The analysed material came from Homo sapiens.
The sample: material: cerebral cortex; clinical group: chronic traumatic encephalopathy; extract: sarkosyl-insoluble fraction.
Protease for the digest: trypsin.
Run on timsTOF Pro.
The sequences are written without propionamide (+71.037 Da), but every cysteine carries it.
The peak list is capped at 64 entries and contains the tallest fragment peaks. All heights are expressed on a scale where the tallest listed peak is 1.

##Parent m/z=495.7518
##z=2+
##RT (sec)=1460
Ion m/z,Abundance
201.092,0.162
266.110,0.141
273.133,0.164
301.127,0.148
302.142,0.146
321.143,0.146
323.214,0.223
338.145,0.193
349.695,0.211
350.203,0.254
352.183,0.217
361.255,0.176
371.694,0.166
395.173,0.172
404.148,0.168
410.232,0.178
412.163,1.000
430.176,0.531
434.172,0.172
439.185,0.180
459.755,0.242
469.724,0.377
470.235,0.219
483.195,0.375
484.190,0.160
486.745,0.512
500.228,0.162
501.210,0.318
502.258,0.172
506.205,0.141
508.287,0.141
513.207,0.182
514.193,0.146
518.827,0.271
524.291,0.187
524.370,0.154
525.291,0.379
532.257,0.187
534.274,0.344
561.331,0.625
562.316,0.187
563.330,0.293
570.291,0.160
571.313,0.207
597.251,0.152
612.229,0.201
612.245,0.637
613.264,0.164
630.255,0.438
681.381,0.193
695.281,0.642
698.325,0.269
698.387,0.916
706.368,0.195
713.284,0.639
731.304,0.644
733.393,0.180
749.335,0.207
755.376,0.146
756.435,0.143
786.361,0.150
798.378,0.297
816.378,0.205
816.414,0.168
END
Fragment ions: 561.331 -> y5, 698.387 -> y6 +H, 349.695 -> y6 2+, 430.176 -> b3 +EYH, 501.210 -> b4 +A, 630.255 -> b5 +E, 731.304 -> b6 +T, 412.163 -> b3-H2O, 483.195 -> b4-H2O, 612.245 -> b5-H2O, 713.284 -> b6-H2O, 486.745 -> p-H2O 2+, 338.145 -> int. HAE
Peptide call: EYHAETIK
ID confidence: 98%
Error: +7.3 ppm; Cleavages seen: 5 of 7; Protein match: Pyruvate kinase PKM (PKM, P14618); Location: 82-89; Taxon: Homo sapiens; Neutral mass: 989.489 Da; Specificity: one end was not made by the enzyme; Residues the ladder does not order: E1-Y2, I7-K8